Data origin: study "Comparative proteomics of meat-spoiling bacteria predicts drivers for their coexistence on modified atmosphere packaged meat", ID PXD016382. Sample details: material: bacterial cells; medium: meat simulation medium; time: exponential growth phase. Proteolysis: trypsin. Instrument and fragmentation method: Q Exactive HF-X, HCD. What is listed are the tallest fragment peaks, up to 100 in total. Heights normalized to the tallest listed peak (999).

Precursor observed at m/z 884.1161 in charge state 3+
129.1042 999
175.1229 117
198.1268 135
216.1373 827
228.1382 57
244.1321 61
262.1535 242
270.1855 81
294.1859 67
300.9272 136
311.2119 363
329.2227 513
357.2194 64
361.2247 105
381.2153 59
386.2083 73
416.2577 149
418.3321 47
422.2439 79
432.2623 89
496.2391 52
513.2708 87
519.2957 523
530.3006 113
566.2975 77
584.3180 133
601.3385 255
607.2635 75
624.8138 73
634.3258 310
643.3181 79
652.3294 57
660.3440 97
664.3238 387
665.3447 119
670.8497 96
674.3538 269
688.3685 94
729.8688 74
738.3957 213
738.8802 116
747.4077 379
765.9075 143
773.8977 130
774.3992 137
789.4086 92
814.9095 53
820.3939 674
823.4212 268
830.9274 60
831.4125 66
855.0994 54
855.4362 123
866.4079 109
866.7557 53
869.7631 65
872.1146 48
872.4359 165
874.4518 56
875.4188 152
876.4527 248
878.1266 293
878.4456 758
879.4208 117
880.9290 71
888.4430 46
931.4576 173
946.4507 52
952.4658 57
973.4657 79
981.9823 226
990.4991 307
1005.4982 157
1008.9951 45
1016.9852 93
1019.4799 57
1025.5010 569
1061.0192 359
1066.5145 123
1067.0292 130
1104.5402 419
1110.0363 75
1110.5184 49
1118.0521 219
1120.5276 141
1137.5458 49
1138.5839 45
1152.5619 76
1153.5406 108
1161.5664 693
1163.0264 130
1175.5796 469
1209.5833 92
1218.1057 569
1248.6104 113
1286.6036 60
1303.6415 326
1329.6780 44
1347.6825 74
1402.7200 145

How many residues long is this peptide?
Peptide length = 25 residues.

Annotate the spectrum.
- 216.1373: b2
- 878.4456: prec-NH3³⁺
- 1161.5664: y22²⁺
- 1025.5010: y19²⁺
- 1218.1057: y23²⁺
- 519.2957: y5
- 329.2227: b3
- 1175.5796: y11
- 1104.5402: y10
- 747.4077: y7
- 311.2119: b3-H2O
- 1061.0192: y20²⁺
- 1303.6415: y12
- 634.3258: y6
- 990.4991: y9
- 674.3538: b13²⁺
- 823.4212: y15²⁺
- 601.3385: b6
- 876.4527: y8
- 262.1535: y2
- 981.9823: y18²⁺
- 1118.0521: y21²⁺
- 931.4576: y17²⁺
- 1005.4982: b10
- 416.2577: b4
- 1402.7200: y13
- 765.9075: y14²⁺
- 1120.5276: b11
- 774.3992: b15²⁺+i
- 198.1268: b2-H2O
- 584.3180: b6-NH3
- 773.8977: b15²⁺
- 855.4362: y24³⁺+i
- 1066.5145: b20²⁺
- 665.3447: b13-H2O²⁺
- 175.1229: y1
- 879.4208: b17-NH3²⁺
- 530.3006: b5
- 1248.6104: b12
- 361.2247: y3
- 688.3685: b7
- 1016.9852: y19-NH3²⁺
- 1209.5833: y23-NH3²⁺
- 432.2623: y4
- 513.2708: b5-NH3
- 973.4657: y9-NH3
- 643.3181: y12-H2O²⁺
- 1152.5619: y22-H2O²⁺
- 1110.0363: b21²⁺
- 1347.6825: b13
- 729.8688: b14-NH3²⁺
- 624.8138: b12²⁺
- 386.2083: b8-H2O²⁺
- 880.9290: y16²⁺
- 244.1321: internal DK
- 1286.6036: y12-NH3
- 830.9274: b16²⁺
- 228.1382: internal VQ
- 952.4658: b18²⁺
- 652.3294: y12²⁺
- 855.0994: y24³⁺
- 814.9095: y15-NH3²⁺
- 1329.6780: b13-H2O

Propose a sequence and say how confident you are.
SKLSNASTTDDKVQANNELDSAVSR, probability 99%